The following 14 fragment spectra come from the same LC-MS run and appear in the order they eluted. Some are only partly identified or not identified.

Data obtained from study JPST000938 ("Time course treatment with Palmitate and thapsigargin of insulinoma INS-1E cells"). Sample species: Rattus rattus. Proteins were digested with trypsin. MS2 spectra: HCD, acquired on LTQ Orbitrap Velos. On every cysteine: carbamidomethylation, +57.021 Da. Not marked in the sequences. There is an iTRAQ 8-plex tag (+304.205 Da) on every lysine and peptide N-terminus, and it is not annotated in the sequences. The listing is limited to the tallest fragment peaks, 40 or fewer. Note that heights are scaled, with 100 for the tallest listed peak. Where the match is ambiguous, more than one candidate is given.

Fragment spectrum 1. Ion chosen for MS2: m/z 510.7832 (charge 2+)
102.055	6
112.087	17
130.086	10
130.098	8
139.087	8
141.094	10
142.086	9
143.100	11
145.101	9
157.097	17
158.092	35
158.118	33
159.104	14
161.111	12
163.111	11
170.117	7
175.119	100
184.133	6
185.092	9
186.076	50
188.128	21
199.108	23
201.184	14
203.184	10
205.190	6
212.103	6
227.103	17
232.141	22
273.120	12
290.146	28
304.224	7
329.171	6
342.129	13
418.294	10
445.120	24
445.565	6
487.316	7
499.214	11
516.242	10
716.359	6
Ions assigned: nothing assigned
Interpretation: unknown

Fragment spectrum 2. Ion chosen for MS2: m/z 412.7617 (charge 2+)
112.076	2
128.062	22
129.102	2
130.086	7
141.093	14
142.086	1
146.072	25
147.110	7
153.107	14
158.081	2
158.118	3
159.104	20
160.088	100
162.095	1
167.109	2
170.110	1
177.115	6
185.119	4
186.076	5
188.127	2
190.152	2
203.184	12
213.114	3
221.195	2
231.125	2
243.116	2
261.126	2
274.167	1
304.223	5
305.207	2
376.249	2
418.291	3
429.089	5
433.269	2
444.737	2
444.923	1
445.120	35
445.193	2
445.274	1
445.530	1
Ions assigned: nothing assigned
Interpretation: not identified

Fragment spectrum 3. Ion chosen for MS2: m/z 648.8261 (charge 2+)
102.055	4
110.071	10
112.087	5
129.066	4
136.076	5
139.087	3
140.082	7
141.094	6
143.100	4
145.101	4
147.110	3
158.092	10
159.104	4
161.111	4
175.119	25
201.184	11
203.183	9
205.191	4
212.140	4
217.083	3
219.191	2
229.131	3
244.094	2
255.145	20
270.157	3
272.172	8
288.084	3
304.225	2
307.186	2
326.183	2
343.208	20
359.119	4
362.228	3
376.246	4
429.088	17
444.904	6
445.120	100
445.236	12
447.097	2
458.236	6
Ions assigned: nothing assigned
Interpretation: unidentified

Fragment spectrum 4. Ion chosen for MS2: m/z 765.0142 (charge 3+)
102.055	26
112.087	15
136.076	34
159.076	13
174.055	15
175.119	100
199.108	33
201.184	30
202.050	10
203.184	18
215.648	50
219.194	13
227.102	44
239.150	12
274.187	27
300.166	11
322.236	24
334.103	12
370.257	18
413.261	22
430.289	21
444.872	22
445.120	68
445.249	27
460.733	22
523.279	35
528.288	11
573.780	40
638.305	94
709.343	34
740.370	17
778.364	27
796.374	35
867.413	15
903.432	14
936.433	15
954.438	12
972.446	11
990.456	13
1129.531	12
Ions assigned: nothing assigned
Interpretation: not identified

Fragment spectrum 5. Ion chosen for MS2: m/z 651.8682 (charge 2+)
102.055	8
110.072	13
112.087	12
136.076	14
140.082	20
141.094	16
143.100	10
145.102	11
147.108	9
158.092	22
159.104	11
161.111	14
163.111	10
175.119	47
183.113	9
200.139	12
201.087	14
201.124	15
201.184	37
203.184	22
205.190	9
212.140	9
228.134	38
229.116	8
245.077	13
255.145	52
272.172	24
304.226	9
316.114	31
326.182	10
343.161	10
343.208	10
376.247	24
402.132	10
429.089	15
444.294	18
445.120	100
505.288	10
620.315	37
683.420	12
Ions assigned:
175.119,y1
272.172,y2
343.208,y3
683.420,y6
376.247,b1
505.288,b2
620.315,b3
158.092,y1-NH3
255.145,y2-NH3
326.182,y3-NH3
343.161,int(DLN)
102.055,imm. E
112.087,imm. R-NH3
Interpretation: AEDLNIAPR
How sure: 99%
Theoretical neutral mass: 1301.7246 Da
Error: -2.1 ppm
Intensity explained: 36%
Order taken from the database: L4-I6

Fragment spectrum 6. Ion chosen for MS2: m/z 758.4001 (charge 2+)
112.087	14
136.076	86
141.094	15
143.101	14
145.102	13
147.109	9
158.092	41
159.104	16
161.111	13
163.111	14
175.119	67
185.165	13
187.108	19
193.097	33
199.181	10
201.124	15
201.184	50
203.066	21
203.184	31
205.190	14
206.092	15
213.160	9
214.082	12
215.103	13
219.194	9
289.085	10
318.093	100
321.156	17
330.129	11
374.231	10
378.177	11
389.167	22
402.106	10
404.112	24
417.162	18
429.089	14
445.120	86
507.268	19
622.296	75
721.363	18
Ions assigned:
175.119,y1
507.268,b2
622.296,b3
721.363,b4
158.092,y1-NH3
321.156,y2-NH3
378.177,y3-NH3
330.129,int(DDV)
112.087,imm. R-NH3
136.076,imm. Y
Interpretation: SDDVILSSGYR
How sure: 90%
Theoretical neutral mass: 1514.7883 Da
Error: -1.8 ppm
Intensity explained: 35%
Order taken from the database: S1-D2, I5-Y10

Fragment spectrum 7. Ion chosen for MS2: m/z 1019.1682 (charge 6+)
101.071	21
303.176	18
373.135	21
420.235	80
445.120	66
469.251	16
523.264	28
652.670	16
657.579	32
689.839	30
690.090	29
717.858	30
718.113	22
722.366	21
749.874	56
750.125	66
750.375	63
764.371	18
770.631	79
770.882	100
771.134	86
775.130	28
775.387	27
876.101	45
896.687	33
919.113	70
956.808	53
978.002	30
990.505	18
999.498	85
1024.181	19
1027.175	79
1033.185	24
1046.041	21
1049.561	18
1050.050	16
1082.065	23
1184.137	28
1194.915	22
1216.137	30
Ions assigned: nothing assigned
Interpretation: unidentified

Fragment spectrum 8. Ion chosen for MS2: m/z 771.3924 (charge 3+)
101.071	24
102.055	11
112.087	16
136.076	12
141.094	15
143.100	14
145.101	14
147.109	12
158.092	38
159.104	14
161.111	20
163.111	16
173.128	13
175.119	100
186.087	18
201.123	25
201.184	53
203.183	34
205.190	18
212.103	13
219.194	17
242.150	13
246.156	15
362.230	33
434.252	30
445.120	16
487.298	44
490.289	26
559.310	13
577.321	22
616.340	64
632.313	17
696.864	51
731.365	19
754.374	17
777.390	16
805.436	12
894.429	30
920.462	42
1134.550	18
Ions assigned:
175.119,y1
246.156,y2
487.298,y4
616.340,y5
731.365,y6
894.429,y7
696.864,y11 2+
754.374,y12 2+
362.230,b1
490.289,b2
577.321,b3
805.436,b5
920.462,b6
158.092,y1-NH3
1134.550,y9-NH3
559.310,b3-H2O
173.128,int(SL-CO)
201.123,int(SL)
242.150,int(LQ)
101.071,imm. Q
102.055,imm. E
112.087,imm. R-NH3
136.076,imm. Y
Interpretation: GQSLDDLQTRYDELQAR
How sure: 90%
Theoretical neutral mass: 2311.1711 Da
Error: -6.8 ppm
Intensity explained: 66%
Order taken from the database: L4-D5, L7-R10, L14-Q15

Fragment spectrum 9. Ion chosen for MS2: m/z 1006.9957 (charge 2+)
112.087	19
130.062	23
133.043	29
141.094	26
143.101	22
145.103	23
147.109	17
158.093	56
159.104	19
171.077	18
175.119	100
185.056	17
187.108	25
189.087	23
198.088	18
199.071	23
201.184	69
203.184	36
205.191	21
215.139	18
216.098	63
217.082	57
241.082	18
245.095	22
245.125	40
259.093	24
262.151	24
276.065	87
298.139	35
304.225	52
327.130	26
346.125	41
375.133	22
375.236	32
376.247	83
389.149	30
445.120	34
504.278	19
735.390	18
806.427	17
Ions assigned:
175.119,y1
262.151,y2
375.236,y3
504.278,y4
376.247,b1
735.390,b5
806.427,b6
158.093,y1-NH3
245.125,y2-NH3
198.088,int(SGA-H2O)
216.098,int(SGA)
346.125,int(SEE)
375.133,int(CDV)
389.149,int(LCD)
112.087,imm. R-NH3
133.043,imm. C(cam)
Interpretation: ASQSGALCDVSEELSR
How sure: 90%
Theoretical neutral mass: 2011.9787 Da
Error: -0.9 ppm
Intensity explained: 45%
Order taken from the database: S2-G5, L7-E12

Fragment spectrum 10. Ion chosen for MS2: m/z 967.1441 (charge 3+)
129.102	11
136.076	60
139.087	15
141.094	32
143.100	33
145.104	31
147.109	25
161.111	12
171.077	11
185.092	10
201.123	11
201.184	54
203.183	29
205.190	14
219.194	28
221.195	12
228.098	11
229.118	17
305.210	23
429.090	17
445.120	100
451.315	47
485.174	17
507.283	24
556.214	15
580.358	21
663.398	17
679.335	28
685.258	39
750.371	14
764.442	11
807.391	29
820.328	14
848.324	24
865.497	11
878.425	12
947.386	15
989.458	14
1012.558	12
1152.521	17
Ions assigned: nothing assigned
Interpretation: no reliable match

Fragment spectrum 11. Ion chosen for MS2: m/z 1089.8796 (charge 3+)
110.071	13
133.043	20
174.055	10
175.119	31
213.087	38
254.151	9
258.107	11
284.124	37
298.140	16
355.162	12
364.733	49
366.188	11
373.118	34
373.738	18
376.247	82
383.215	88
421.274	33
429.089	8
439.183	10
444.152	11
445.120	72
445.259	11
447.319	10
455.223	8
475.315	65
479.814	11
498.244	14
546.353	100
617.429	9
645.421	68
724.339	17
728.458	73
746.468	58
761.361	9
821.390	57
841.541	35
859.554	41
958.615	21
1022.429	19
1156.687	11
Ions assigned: nothing assigned
Interpretation: not identified

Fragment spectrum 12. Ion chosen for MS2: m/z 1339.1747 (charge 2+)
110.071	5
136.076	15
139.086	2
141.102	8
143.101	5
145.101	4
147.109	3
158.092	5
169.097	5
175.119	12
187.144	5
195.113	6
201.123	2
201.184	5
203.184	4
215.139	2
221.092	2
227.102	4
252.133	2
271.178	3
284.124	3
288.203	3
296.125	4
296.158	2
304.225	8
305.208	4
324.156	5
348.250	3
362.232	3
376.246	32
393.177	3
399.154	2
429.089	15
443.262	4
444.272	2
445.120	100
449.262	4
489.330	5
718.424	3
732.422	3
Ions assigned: nothing assigned
Interpretation: unassigned

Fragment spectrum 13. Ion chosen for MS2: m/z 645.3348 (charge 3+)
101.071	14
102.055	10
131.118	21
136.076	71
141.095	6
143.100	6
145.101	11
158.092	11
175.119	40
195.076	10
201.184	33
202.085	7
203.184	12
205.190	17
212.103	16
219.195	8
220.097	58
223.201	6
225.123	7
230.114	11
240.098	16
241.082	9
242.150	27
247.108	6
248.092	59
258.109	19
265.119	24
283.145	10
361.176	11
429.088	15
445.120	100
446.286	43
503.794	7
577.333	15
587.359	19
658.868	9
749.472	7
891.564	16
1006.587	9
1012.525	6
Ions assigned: nothing assigned
Interpretation: no confident match

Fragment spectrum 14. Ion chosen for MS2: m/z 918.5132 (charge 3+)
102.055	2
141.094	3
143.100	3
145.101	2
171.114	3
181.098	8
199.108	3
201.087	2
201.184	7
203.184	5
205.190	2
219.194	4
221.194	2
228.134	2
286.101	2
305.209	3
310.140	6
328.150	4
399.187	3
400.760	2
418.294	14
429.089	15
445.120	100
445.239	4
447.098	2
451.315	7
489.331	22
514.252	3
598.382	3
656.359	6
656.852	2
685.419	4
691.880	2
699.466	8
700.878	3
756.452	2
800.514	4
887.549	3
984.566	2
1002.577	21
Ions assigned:
451.315,y1
598.382,y2
685.419,y3
756.452,y4
984.566,y6
418.294,b1
489.331,b2
699.466,b4
800.514,b5
887.549,b6
1002.577,b7
228.134,int(AVG)
310.140,int(PTE-H2O)
328.150,int(PTE)
399.187,int(PTEA)
514.252,int(PITSD)
102.055,imm. E
305.209,intact tag
Interpretation: LAPITSDPTEAAAVGAVEASFK
How sure: 99%
Theoretical neutral mass: 2752.5108 Da
Error: +2.5 ppm
Intensity explained: 38%
Order taken from the database: P3-I4, P8-A16, V17-E18